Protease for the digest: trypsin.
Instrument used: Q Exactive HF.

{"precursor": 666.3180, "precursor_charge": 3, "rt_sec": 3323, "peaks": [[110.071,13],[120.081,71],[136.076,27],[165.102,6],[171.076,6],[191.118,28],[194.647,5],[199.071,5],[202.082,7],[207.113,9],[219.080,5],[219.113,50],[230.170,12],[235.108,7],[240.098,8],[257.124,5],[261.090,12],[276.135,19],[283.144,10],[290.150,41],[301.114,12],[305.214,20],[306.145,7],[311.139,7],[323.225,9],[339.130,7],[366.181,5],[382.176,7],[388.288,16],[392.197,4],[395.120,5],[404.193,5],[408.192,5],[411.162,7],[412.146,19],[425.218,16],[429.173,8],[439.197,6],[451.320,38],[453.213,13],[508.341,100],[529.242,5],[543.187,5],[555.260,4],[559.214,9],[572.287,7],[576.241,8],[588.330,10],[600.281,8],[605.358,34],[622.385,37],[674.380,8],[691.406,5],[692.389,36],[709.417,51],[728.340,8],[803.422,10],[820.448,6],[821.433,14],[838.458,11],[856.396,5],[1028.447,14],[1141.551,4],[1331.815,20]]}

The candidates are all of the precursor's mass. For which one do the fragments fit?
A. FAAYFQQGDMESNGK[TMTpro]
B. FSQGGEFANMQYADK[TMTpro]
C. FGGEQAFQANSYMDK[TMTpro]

Option: A; peptide: FAAYFQQGDMESNGK[TMTpro].

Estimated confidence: near certain, 99%
Peaks accounted for:
451.320 → y1
508.341 → y2
622.385 → y3
709.417 → y4
838.458 → y5
1141.551 → y8
219.113 → b2
290.150 → b3
453.213 → b4
600.281 → b5
728.340 → b6
856.396 → b7
1028.447 → b9
605.358 → y3-NH3
691.406 → y4-H2O
692.389 → y4-NH3
820.448 → y5-H2O
821.433 → y5-NH3
191.118 → a2
425.218 → a4
572.287 → a5
202.082 → internal SN
207.113 → internal AY-CO
235.108 → internal AY
257.124 → internal QQ
261.090 → internal ME
276.135 → internal FQ
283.144 → internal YF-CO
301.114 → internal QGD
306.145 → internal AAY
311.139 → internal YF
382.176 → internal AYF
404.193 → internal FQQ
429.173 → internal QQGD
439.197 → internal YFQ
120.081 → imm(F)
136.076 → imm(Y)
305.214 → tag ion